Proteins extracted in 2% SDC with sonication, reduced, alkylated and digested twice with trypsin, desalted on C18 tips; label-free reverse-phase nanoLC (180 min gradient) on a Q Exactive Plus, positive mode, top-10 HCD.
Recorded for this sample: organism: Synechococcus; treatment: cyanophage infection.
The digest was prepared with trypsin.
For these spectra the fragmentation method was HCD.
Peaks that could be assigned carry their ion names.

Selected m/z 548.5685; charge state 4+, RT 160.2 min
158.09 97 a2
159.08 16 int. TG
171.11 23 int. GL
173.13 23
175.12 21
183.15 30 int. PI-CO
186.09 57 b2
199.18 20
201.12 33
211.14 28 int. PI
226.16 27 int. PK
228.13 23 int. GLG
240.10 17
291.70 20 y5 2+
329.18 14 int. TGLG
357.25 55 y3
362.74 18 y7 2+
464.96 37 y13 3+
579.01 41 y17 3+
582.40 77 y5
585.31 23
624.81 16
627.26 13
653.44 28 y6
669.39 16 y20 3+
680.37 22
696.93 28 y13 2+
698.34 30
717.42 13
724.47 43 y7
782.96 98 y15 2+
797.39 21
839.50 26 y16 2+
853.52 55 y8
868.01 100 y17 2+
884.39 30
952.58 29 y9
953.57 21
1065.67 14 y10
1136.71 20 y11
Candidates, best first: {"NATGLGLGDAK[Carbamidomethyl]ALVEAAPKPIK": "likely, 70%"}